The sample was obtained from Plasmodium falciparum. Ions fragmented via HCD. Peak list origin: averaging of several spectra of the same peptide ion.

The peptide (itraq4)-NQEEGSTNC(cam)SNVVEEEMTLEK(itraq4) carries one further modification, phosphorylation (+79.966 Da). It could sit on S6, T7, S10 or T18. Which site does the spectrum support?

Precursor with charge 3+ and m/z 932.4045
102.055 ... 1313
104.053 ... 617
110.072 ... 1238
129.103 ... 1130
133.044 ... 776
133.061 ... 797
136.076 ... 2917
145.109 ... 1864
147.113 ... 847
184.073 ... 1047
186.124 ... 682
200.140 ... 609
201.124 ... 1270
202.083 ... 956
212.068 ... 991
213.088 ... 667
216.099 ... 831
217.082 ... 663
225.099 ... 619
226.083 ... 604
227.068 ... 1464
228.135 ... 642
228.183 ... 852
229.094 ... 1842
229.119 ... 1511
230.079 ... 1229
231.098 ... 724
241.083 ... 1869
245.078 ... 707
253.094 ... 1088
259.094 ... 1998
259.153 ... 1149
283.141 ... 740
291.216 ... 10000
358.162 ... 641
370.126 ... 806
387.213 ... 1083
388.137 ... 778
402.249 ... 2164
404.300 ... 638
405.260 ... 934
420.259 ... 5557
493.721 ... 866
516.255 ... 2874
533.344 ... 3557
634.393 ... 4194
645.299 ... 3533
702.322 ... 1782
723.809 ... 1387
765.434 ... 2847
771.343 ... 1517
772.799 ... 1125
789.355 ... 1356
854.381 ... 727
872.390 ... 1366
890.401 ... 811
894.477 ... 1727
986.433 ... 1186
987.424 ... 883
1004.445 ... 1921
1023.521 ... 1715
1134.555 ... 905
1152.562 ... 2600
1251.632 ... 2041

Modification at S10 explains b7 at 890.401 and b8 at 1004.445; modification at T7 does not. The evidence from b6 at 789.355, b7 at 890.401 and b8 at 1004.445 fits S10 and not S6. S10 fits y4 at 634.393, y5 at 765.434 and y8 at 1152.562; the alternative, T18, fails to. Modified at S10: (itraq4)-NQEEGSTNC(cam)S(ph)NVVEEEMTLEK(itraq4).

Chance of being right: 0.98
Peak identities:
y1	291.216
y2	420.259
y4	634.393
y3	533.344
b4	645.299
b3	516.255
y5	765.434
y8	1152.562
y2-18	402.249
y9	1251.632
int. EE	259.094
b8	1004.445
int. EE-18	241.083
whole tag	145.109
b5	702.322
y6	894.477
y7	1023.521
b6-18	771.343
int. VE	229.119
b7-18	872.390
b6	789.355
imm. E	102.055
int. VE-28	201.124
b8-18	986.433
b1	259.153
b2	387.213
y8-18	1134.555
b8-17	987.424
int. TN	216.099
b7	890.401
int. EEE-18	370.126
int. EEE	388.137
imm. C(cam)	133.044
int. EE-28	231.098
int. VEE	358.162
imm. M	104.053